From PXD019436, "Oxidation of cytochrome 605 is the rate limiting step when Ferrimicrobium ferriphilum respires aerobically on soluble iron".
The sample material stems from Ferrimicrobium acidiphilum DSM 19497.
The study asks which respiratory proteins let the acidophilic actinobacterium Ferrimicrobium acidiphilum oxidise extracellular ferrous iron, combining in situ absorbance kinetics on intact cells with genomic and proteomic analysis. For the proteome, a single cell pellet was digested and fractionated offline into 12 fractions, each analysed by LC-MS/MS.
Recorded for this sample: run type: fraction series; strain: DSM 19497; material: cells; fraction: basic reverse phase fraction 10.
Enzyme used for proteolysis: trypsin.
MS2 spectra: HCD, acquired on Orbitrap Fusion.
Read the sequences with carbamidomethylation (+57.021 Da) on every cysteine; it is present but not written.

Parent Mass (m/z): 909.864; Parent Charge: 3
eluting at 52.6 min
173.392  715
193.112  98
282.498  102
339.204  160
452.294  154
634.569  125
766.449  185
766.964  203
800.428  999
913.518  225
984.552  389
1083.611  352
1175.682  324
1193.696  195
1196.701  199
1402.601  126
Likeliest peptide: TPAAVAGVGLAATLPQLLVALPAGLATDR [low]
Neutral mass: 2726.570 Da
Fragment annotation: [(339.204, "LPQ internal"), (800.428, "y8"), (913.518, "y9"), (984.552, "y10"), (1083.611, "y11"), (1175.682, "b14-H2O"), (1193.696, "b14"), (1196.701, "y12")]